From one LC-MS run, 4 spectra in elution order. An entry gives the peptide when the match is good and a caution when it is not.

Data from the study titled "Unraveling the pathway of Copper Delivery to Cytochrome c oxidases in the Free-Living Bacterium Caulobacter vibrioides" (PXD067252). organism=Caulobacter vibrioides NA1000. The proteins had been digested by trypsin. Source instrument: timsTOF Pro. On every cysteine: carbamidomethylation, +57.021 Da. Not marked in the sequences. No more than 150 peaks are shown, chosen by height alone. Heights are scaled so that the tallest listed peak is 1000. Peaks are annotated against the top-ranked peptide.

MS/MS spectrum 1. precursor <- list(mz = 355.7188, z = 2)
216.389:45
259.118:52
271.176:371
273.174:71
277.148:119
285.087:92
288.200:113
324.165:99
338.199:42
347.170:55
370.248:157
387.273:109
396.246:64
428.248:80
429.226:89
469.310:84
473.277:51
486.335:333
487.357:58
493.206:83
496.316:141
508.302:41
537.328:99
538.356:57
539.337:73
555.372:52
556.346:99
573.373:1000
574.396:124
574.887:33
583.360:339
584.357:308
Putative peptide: no reliable match

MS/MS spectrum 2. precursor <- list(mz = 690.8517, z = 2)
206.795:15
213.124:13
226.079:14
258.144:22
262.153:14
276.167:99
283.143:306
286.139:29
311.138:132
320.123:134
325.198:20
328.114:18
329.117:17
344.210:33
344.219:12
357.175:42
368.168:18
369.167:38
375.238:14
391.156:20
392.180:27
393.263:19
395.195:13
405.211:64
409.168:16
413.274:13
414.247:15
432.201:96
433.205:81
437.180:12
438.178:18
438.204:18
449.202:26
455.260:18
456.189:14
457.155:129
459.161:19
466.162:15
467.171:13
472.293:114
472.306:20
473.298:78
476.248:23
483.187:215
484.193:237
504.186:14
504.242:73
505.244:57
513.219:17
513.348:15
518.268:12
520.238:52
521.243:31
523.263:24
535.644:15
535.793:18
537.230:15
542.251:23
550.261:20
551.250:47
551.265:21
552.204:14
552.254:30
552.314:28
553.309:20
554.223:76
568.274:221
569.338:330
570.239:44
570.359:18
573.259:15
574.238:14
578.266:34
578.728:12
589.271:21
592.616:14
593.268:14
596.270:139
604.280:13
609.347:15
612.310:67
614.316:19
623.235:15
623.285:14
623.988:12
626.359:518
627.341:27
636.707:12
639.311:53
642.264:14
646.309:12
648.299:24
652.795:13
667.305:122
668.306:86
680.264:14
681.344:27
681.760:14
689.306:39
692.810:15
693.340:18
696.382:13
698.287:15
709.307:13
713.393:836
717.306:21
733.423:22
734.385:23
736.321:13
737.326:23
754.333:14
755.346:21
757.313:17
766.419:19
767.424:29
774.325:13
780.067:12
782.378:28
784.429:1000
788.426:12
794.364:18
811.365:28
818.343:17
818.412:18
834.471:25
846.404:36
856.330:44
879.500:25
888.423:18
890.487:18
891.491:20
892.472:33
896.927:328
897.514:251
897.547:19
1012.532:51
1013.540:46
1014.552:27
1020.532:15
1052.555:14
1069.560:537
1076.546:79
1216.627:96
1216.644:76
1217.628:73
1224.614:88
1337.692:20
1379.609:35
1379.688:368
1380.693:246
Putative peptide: none found
A peptide near this m/z would explain some peaks: YFGDIASGPPVTR (2+), giving y2 at 276.167 | b2 at 311.138 | b4 at 483.187 | y5 at 569.338 | b5 at 596.270 | y6 at 626.359 | b6 at 667.305 | y7 at 713.393 | y8 at 784.429 | b8 at 811.365 | y9 at 897.514 | y11 at 1069.560 | y12 at 1216.627

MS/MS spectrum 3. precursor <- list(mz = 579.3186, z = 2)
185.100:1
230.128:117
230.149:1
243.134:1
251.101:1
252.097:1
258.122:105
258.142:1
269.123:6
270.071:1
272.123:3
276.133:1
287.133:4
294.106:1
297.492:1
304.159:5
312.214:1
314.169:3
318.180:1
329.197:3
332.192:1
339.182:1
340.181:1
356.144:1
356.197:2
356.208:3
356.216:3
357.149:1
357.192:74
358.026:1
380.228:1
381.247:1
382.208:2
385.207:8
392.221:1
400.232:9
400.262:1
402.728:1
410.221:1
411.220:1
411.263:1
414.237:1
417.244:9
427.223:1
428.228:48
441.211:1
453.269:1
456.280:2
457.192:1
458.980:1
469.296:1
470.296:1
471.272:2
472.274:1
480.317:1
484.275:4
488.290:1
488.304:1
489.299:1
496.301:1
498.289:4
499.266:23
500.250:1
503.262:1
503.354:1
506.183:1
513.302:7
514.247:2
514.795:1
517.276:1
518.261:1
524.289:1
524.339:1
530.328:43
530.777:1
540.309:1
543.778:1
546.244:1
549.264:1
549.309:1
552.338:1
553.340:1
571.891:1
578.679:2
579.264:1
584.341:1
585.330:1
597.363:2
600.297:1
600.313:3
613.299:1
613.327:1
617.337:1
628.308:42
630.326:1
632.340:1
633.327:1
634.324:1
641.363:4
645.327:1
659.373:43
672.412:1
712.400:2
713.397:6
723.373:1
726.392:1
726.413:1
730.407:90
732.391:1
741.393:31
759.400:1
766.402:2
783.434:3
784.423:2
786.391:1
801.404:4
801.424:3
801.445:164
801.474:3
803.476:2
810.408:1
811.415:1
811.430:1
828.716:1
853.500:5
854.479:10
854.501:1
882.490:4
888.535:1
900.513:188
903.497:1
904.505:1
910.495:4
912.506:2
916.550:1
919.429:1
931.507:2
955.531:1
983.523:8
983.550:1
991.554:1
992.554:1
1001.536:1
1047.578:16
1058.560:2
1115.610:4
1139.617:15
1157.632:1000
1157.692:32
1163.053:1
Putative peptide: no confident match

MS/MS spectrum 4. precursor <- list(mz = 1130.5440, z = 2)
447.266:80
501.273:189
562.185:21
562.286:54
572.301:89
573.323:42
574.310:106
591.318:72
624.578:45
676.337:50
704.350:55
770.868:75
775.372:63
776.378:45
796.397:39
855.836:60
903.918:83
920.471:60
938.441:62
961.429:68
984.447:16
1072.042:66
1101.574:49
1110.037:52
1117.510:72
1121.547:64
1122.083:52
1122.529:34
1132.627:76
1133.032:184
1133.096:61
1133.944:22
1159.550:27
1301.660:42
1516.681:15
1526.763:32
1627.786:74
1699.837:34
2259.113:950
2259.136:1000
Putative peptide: unassigned